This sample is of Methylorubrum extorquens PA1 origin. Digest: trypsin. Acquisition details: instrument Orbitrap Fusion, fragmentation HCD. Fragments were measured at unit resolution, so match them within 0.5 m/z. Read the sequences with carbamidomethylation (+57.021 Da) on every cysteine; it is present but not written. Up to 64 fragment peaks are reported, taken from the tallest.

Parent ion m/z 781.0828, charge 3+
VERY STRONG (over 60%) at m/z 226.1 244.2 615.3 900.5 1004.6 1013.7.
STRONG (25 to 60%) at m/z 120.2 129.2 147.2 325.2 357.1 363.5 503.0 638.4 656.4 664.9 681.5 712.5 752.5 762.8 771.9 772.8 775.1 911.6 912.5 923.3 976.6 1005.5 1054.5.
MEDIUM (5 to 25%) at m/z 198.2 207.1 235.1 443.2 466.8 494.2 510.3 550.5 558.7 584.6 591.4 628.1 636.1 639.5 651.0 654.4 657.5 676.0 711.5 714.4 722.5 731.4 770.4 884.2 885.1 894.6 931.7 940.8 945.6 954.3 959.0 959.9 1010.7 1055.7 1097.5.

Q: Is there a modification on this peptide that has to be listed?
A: Modifications to report: none.

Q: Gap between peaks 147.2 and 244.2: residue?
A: The match is proline (P): gap 97.0, residue mass 97.1.

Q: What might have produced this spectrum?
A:
* FSEAGNRELPQVLGQMQVLPK, 99%

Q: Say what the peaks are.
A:
| m/z | ion |
|---|---|
| 244.2 | y2 |
| 1004.6 | b9 |
| 900.5 | y8 |
| 1013.7 | y9 |
| 615.3 | b11++ |
| 226.1 | y2-H2O |
| 775.1 | precursor-H2O+++ |
| 664.9 | b12++ |
| 1054.5 | y19++ |
| 129.2 | y1-H2O |
| 712.5 | b13-H2O++ |
| 147.2 | y1 |
| 1005.5 | b9 M+1 |
| 357.1 | y3 |
| 120.2 | imm F |
| 503.0 | b9++ |
| 207.1 | a2 |
| 235.1 | b2 |
| 954.3 | y17++ |
| 584.6 | y5 |